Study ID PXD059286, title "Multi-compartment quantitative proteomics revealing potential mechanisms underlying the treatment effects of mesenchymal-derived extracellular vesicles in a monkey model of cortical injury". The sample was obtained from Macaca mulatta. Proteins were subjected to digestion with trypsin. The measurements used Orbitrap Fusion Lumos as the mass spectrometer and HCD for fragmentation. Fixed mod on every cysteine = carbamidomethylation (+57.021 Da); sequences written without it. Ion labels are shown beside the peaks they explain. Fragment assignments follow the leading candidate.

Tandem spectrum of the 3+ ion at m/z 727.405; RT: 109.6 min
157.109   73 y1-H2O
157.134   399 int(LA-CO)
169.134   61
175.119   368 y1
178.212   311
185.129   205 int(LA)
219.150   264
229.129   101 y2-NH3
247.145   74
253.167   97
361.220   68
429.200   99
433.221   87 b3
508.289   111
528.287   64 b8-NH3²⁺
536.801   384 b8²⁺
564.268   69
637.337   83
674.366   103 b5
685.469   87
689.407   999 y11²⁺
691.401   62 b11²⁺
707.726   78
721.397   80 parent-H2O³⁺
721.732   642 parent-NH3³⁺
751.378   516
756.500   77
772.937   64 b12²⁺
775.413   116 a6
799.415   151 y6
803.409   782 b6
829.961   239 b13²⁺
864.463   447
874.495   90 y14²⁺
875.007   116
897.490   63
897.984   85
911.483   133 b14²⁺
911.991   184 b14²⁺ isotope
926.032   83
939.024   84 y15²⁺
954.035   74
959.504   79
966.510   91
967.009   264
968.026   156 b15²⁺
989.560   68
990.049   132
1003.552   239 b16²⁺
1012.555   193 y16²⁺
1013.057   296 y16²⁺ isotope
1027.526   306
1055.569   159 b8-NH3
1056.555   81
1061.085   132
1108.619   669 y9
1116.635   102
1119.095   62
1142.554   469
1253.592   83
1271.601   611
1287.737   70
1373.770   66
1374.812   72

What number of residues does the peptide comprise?
Residues: 17.

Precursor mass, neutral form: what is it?
By the relation M = (m/z − 1.00728) × 3, M is 2179.193 Da.

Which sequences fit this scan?
  RFEQLELRPVLYNYLAR [99%]